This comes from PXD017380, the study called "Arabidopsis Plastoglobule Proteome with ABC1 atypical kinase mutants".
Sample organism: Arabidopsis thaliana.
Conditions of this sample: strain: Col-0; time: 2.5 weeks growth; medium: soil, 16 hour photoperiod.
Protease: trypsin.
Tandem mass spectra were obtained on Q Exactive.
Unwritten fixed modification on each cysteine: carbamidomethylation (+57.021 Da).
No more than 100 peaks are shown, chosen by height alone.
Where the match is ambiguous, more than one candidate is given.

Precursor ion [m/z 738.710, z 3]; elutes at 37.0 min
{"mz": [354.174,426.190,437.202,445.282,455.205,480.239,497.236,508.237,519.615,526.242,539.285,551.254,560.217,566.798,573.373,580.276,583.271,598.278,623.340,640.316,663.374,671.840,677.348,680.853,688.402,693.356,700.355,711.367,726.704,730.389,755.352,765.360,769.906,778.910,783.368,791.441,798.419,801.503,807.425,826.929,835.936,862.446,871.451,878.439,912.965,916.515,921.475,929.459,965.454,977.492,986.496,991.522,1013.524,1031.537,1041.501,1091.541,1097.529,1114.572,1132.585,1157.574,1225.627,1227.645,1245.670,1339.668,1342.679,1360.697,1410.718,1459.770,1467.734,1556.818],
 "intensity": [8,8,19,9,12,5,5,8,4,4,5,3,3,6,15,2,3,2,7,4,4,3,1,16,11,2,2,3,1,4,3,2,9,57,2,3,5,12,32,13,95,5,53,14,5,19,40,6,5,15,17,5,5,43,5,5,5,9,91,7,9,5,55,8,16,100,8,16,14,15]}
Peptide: ELETAGGPVDLTDDLDKLQGK
Probability correct: 99%
Modified residues: none
Elemental formula: C94H156N24O37
Bonds covered: 14 of 20
Order taken from the database: E1-L2, E3-T4, D14-L15, L18-K21
Matched peaks: y12 (1360.697), y16 2+ (835.936), y10 (1132.585), y14 2+ (778.910), y11 (1245.670), y17 2+ (871.451), y9 (1031.537), y15 2+ (807.425), y8 (916.515), y19 2+ (986.496), y12 2+ (680.853), y12-H2O (1342.679), y13 (1459.770), y5 (573.373), y19-H2O 2+ (977.492), y14 (1556.818), y16-H2O 2+ (826.929), y6 (688.402), y10-H2O (1114.572), y4 (445.282), y14-H2O 2+ (769.906), y11 2+ (623.340), y10 2+ (566.798), y9-H2O (1013.524), y18-H2O 2+ (912.965), y15-H2O 2+ (798.419), y17-H2O 2+ (862.446), y13 2+ (730.389), y12-H2O 2+ (671.840), b6-H2O (583.271), b8 (755.352)
Likely interfering peptide: LGEHNIDVLEGNEQFINAAK/3 at m/z 737.71, with b5 (551.254), y7 (791.441), b8 (878.439), b9 (991.522)